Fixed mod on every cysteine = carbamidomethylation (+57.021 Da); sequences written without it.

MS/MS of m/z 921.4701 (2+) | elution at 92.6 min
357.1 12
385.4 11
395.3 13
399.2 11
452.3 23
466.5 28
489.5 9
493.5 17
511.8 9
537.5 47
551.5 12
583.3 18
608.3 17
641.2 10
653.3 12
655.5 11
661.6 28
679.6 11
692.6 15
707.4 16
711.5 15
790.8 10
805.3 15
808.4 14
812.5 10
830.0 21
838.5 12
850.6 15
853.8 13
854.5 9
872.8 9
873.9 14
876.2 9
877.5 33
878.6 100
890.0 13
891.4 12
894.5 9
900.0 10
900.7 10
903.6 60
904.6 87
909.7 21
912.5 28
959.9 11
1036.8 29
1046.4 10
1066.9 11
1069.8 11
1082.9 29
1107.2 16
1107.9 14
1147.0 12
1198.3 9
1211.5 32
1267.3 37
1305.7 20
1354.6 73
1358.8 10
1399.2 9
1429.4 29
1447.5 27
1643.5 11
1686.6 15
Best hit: LTSSVSCALDEAAAALTR[Label:13C(6)]
Estimated probability: 99%
Modifications: a heavy SILAC label on R18 | Molecular formula: C69[13C]6H130N22O29S | Calculated mass: 1840.9296 Da | Precursor error: -2.1 ppm | Explained intensity: 26% | Cleavages seen: 8 of 17 | Observed mass: 1840.926 Da | Order not fixed by the main ion series: L1-V5, C7-D10, L16-R18
Matched peaks: 395.3 y(3)+, 466.5 y(4)+, 537.5 y(5)+, 608.3 y(6)+, 679.6 y(7)+, 707.4 a(7)+, 808.4 y(8)+, 912.5 precursor-H2O++, 1267.3 y(12)+, 1305.7 b(13)+, 1354.6 y(13)+, 1447.5 b(15)+

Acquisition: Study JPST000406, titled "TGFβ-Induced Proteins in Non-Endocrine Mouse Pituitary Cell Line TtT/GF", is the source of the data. Source species: Mus musculus. Recorded for this sample: strain: TtT/GF; material: cultured cells; silac mix: vehicle (light) and TGFβ (heavy); fraction: fraction 4. Proteins were proteolysed with trypsin. For these measurements the instrument was LTQ Orbitrap. Fragments were measured at unit resolution, so match them within 0.5 m/z.